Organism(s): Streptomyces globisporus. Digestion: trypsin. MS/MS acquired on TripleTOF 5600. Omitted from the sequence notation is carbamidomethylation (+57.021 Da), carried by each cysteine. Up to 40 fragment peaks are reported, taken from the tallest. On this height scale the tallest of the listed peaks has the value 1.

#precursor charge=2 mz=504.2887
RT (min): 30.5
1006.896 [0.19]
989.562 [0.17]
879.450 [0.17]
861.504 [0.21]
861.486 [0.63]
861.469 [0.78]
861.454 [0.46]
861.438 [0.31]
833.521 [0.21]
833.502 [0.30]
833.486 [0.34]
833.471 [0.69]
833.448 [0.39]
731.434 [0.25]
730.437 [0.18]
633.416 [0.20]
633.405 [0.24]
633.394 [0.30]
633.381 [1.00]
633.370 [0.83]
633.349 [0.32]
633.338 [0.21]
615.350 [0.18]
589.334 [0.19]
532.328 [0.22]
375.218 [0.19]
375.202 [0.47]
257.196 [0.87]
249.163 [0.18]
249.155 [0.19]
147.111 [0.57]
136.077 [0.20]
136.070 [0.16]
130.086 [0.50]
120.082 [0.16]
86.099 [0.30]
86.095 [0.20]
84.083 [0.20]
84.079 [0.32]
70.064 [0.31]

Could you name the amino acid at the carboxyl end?
Lysine (K)

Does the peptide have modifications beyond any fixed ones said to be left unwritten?
Nope.

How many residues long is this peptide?
8 residues long.

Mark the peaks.
70.06 imm. P | 86.10 imm. L/I | 130.09 y_1-NH3 | 136.08 imm. Y | 147.11 y_1 | 249.16 a_2 | 375.20 y_3 | 532.33 b_4 | 615.35 b_5-H2O | 633.37 b_5 | 730.44 b_6 | 731.43 y_6 | 833.47 a_7 | 861.47 b_7

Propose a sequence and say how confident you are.
1) YIRVTPMK 0.98

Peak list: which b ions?
b4, b5, b6 and b7.

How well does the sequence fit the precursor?
Computed m/z 504.2890, giving -0.5 ppm error.